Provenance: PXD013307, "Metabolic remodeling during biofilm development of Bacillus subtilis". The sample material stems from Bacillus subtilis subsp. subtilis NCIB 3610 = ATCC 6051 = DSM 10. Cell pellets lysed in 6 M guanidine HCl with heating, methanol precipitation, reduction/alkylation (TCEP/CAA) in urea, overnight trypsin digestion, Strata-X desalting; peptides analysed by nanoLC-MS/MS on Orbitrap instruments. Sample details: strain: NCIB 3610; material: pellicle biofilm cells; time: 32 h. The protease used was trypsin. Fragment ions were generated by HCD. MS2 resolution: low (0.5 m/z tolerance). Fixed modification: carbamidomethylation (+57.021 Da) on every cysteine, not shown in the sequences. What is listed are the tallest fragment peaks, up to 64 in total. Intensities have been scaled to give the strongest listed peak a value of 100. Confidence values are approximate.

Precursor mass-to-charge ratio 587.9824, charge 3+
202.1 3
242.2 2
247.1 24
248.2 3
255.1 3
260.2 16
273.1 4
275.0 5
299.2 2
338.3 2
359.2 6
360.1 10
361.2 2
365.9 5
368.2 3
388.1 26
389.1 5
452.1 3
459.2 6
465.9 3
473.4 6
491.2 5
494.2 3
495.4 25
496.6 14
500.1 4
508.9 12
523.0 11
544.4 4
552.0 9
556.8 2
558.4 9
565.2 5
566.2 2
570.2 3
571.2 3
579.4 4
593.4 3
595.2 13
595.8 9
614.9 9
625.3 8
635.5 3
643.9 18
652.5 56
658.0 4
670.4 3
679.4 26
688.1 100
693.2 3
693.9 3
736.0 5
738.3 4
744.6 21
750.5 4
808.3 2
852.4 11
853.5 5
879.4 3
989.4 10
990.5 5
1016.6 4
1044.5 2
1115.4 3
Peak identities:
* 260.2 = y2
* 359.2 = y3
* 625.3 = y5
* 738.3 = y6
* 852.4 = y7
* 989.4 = y8
* 495.4 = y8(2+)
* 552.0 = y9(2+)
* 595.2 = y10(2+)
* 652.5 = y11(2+)
* 688.1 = y12(2+)
* 744.6 = y13(2+)
* 275.0 = b2
* 388.1 = b3
* 459.2 = b4
* 242.2 = y2-H2O
* 247.1 = a2
* 360.1 = a3
* 389.1 = b3 isotope
* 853.5 = y7 isotope
* 990.5 = y8 isotope
Candidates, best first:
  (-17.03)-QYLANSLHNIEHVLK	99%
Modifications: cyclisation to pyroglutamate on the N-terminus | Chemical formula: C80H124N22O23 | Monoisotopic mass: 1760.9210 Da | Precursor mass error: +2.5 ppm | Backbone bonds with an ion: 11 of 14 | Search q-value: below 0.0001 | Organism: Bacillus subtilis | Measured neutral mass: 1760.925 Da